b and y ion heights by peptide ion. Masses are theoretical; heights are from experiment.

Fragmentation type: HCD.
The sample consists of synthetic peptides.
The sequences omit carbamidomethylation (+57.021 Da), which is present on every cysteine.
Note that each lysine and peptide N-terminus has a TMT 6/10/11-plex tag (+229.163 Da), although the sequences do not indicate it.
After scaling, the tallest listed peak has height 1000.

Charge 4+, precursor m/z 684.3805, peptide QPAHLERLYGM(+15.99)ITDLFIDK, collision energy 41
120.081:790 <immonium F>
246.155:100 <y2²⁺>
332.192:140 <b4²⁺>
354.540:30 <b7³⁺>
358.229:690 <b1>
376.276:1000 <y1>
388.734:40 <b5²⁺>
392.235:10 <b8³⁺>
446.589:20 <b9³⁺>
453.256:40 <b6²⁺>
455.282:50 <b2>
465.596:160 <b10³⁺>
491.303:980 <y2>
514.608:130 <b11³⁺>
526.319:290 <b3>
531.306:140 <b7²⁺>
587.848:50 <b8²⁺>
604.387:550 <y3>
663.378:100 <b4>
669.380:80 <b9²⁺>
691.381:10 <y15³⁺>
697.891:490 <b10²⁺>
751.455:230 <y4>
771.408:210 <b11²⁺>
776.462:40 <b5>
864.539:40 <y5>
878.474:50 <b13²⁺>
905.504:90 <b6>
935.988:90 <b14²⁺>
979.566:30 <y6>

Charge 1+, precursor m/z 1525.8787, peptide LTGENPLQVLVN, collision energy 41
133.061:20 <y1>
343.254:530 <b1>
444.302:300 <b2>
501.323:280 <b3>
630.366:720 <b4>
744.409:1000 <b5>
841.462:260 <b6>
954.546:200 <b7>
1082.584:110 <y10>

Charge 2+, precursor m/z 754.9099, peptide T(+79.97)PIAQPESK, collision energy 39
345.205:10 <y4²⁺>
376.276:170 <y1>
411.184:450 <b1>
463.308:270 <y2>
549.821:20 <y8²⁺>
592.350:40 <y3>
621.321:20 <b3>
689.403:1000 <y4>
692.358:30 <b4>
817.462:90 <y5>
820.417:20 <b5>
888.499:170 <y6>
1001.583:30 <y7>
1098.636:260 <y8>

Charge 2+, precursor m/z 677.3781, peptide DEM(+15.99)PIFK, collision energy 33
345.197:560 <b1>
376.276:650 <y1>
474.240:740 <b2>
523.344:400 <y2>
621.275:370 <b3>
733.481:1000 <y4>
831.412:80 <b5>
880.516:110 <y5>
978.480:100 <b6>
1009.559:70 <y6>

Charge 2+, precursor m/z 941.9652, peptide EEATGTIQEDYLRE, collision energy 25
304.162:90 <y2>
359.213:300 <b1>
417.246:50 <y3>
488.255:340 <b2>
559.292:210 <b3>
580.309:1000 <y4>
660.340:160 <b4>
695.336:190 <y5>
717.362:60 <b5>
818.409:130 <b6>
824.378:40 <y6>
868.439:290 <b13²⁺>
931.493:160 <b7>
1059.552:50 <b8>
1065.521:30 <y8>
1166.569:30 <y9>
1188.595:80 <b9>
1303.621:210 <b10>
1324.638:40 <y11>
1395.675:50 <y12>
1524.718:20 <y13>

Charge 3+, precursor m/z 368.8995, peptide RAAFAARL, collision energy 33
132.102:100 <y1>
193.639:410 <b1²⁺>
215.642:20 <y4²⁺>
229.158:100 <b2²⁺>
264.676:70 <b3²⁺>
288.203:40 <y2>
289.176:50 <y5²⁺>
338.211:210 <b4²⁺>
359.240:390 <y3>
373.729:640 <b5²⁺>
386.271:20 <b1>
409.248:500 <b6²⁺>
430.277:1000 <y4>
528.346:20 <b3>
577.346:380 <y5>
648.383:130 <y6>
675.414:30 <b4>
719.420:110 <y7>
746.451:70 <b5>
817.488:20 <b6>

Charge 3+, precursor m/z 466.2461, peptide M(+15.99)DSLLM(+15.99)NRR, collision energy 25
166.114:10 <y2²⁺>
175.119:160 <y1>
223.135:50 <y3²⁺>
296.653:30 <y4²⁺>
353.195:40 <y5²⁺>
409.737:20 <y6²⁺>
453.253:1000 <y7²⁺>
492.233:340 <b2>
510.766:70 <y8²⁺>
579.265:160 <b3>
592.298:30 <y4>
611.810:120 <b8²⁺>
692.349:240 <b4>
805.433:50 <b5>

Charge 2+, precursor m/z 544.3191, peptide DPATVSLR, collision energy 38
175.119:370 <y1>
288.203:30 <y2>
345.197:680 <b1>
372.224:10 <y7²⁺>
375.235:40 <y3>
442.250:30 <b2>
474.303:20 <y4>
513.287:110 <b3>
575.351:30 <y5>
614.335:210 <b4>
646.388:20 <y6>
713.403:110 <b5>
743.441:1000 <y7>
800.435:130 <b6>
913.519:20 <b7>

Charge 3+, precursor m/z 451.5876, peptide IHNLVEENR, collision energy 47
175.119:290 <y1>
240.660:480 <b2²⁺>
289.162:320 <y2>
297.682:420 <b3²⁺>
343.254:1000 <b1>
354.224:10 <b4²⁺>
418.204:90 <y3>
480.313:500 <b2>
547.247:140 <y4>
594.356:80 <b3>
646.315:80 <y5>
759.400:10 <y6>

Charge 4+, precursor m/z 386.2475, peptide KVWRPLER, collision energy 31
175.119:510 <y1>
257.653:250 <y4²⁺>
294.218:180 <b1²⁺>
304.162:200 <y2>
335.703:20 <y5²⁺>
343.564:570 <b4³⁺>
343.752:520 <b2²⁺>
375.915:20 <b5³⁺>
413.609:90 <b6³⁺>
417.246:230 <y3>
428.743:70 <y6²⁺>
436.792:320 <b3²⁺>
456.624:350 <b7³⁺>
478.277:170 <y7²⁺>
514.298:1000 <y4>
514.842:20 <b4²⁺>
587.428:20 <b1>

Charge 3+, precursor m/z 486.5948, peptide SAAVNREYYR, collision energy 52
175.119:710 <y1>
317.202:460 <b1>
338.182:160 <y2>
388.239:1000 <b2>
393.698:10 <y5²⁺>
414.748:100 <b6²⁺>
459.276:820 <b3>
479.269:30 <b7²⁺>
501.246:180 <y3>
558.345:110 <b4>
630.288:110 <y4>
672.388:60 <b5>

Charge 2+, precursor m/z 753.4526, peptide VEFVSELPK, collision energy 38
329.239:270 <b1>
376.276:140 <y1>
458.281:390 <b2>
473.328:1000 <y2>
586.413:150 <y3>
605.350:280 <b3>
704.418:190 <b4>
715.455:50 <y4>
791.450:110 <b5>
802.487:170 <y5>
901.556:60 <y6>
920.493:260 <b6>
1033.577:160 <b7>
1048.624:40 <y7>
1177.667:40 <y8>